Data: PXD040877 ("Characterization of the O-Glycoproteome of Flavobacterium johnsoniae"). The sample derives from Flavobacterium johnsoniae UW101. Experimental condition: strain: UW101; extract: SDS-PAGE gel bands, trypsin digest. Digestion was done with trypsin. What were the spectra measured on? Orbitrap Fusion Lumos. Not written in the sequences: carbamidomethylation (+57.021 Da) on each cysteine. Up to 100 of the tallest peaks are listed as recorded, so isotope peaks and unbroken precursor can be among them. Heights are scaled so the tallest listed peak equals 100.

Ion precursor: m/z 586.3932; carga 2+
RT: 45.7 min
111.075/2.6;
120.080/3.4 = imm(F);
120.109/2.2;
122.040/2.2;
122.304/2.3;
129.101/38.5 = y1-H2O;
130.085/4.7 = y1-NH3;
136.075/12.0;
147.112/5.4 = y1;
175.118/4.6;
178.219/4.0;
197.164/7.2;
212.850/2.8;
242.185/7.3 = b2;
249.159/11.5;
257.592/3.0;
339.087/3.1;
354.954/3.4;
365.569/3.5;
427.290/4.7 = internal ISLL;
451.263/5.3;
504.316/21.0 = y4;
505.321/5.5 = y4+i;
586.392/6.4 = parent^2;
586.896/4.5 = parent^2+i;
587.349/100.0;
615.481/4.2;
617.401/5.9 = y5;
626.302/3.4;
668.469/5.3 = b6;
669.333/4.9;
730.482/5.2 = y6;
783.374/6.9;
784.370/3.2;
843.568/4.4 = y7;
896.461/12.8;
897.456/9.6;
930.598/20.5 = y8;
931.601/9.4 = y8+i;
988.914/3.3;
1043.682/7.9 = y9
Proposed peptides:
* KISLLLPFLK (confidence 99%)
Modifications: none
Error: -1.9 ppm
Share of listed intensity explained: 42%
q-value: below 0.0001
Protein match: WGR domain protein (Fjoh_4733, A5FAP3)
Taxon: Flavobacterium johnsoniae
Precursor neutral mass: 1170.772 Da
Order not fixed by the main ion series: P7-L9